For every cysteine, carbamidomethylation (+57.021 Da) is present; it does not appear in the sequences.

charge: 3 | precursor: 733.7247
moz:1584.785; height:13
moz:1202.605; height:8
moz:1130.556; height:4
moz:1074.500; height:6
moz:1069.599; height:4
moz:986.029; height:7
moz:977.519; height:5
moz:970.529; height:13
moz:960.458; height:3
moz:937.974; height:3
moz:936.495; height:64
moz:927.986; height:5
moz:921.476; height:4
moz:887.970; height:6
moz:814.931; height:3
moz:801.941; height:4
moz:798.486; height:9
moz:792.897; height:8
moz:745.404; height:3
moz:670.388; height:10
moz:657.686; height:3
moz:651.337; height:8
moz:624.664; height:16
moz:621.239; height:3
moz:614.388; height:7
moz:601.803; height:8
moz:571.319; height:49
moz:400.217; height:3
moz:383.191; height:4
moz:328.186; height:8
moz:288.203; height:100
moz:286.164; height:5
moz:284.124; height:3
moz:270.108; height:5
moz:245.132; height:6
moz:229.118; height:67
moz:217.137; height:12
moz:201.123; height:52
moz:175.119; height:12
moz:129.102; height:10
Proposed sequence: DIVPGDIVEVAVGDKVPADIR and a sodium ion in place of a proton (+21.982 Da), position not fixed by the fragments
How sure: 45%
Next best: DIVPGDIVEVAVGDKVPADLR with a sodium ion in place of a proton (+21.982 Da); the site is not settled, probability 45%
Neutral mass: 2198.152 Da
Fragment assignments, taking the likeliest candidate: 175.12 (y(1)), 288.20 (y(2)), 571.32 (y(5)), 286.16 (y(5)++), 670.39 (y(6)), 798.49 (y(7)), 970.53 (y(9)), 1069.60 (y(10)), 745.40 (y(14)++), 801.94 (y(15)++), 887.97 (y(17)++), 936.50 (y(18)++), 624.66 (y(18)+++), 986.03 (y(19)++), 657.69 (y(19)+++), 229.12 (b(2)), 328.19 (b(3)), 960.46 (b(9)), 814.93 (b(16)++), 927.99 (y(18)-NH3++), 977.52 (y(19)-NH3++), 201.12 (a(2)), 270.11 (internal PGD), 284.12 (internal PAD), 383.19 (internal PGDI), 400.22 (internal VGDK)

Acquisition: The specimen is from Mus musculus. Sample details: genotype: wild type; material: skeletal muscle; extract: integral membrane fraction (carbonate-extracted); time: adult. Digestion: trypsin.